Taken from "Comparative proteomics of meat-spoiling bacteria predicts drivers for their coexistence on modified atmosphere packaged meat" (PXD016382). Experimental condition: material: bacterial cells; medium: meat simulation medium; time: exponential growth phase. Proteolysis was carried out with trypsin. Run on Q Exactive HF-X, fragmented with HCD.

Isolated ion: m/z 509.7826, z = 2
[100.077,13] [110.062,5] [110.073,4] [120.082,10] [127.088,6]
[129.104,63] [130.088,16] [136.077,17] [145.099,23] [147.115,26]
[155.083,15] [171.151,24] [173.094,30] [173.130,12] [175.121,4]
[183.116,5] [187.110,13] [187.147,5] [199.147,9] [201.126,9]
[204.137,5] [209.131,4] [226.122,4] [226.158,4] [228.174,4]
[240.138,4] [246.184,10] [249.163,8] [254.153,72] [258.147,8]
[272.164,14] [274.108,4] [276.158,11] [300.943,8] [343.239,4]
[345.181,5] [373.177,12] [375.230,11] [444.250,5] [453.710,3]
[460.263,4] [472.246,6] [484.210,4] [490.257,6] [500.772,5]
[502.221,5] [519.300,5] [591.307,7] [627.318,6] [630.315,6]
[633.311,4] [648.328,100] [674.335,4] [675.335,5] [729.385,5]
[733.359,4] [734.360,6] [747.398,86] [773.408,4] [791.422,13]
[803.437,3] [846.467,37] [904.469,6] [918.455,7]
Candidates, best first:
  ATVVGTDVEK	secure
Chemical formula: C43H75N11O17 | Error: +16.1 ppm | Cleavages seen: 8 of 9 | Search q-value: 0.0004
Assigned peaks:
[100.077,13](unknown) [110.062,5](unknown) [110.073,4](unknown) [120.082,10](unknown) [127.088,6](unknown)
[129.104,63](y1-H2O) [130.088,16](y1-NH3) [136.077,17](unknown) [145.099,23](a2) [147.115,26](y1)
[155.083,15](b2-H2O) [171.151,24](VV-CO internal) [173.094,30](b2) [173.130,12](TV-CO internal) [175.121,4](unknown)
[183.116,5](TV-H2O internal) [187.110,13](unknown) [187.147,5](unknown) [199.147,9](VV internal) [201.126,9](TV internal)
[204.137,5](unknown) [209.131,4](unknown) [226.122,4](unknown) [226.158,4](unknown) [228.174,4](unknown)
[240.138,4](unknown) [246.184,10](unknown) [249.163,8](unknown) [254.153,72](b3-H2O) [258.147,8](y2-H2O)
[272.164,14](b3) [274.108,4](GTD internal) [276.158,11](y2) [300.943,8](unknown) [343.239,4](unknown)
[345.181,5](unknown) [373.177,12](VGTD internal) [375.230,11](y3) [444.250,5](unknown) [453.710,3](unknown)
[460.263,4](unknown) [472.246,6](y4-H2O) [484.210,4](unknown) [490.257,6](y4) [500.772,5](precursor-H2O(2+))
[502.221,5](unknown) [519.300,5](unknown) [591.307,7](y5) [627.318,6](unknown) [630.315,6](y6-H2O)
[633.311,4](unknown) [648.328,100](y6) [674.335,4](unknown) [675.335,5](unknown) [729.385,5](y7-H2O)
[733.359,4](unknown) [734.360,6](unknown) [747.398,86](y7) [773.408,4](unknown) [791.422,13](unknown)
[803.437,3](unknown) [846.467,37](y8) [904.469,6](unknown) [918.455,7](unknown)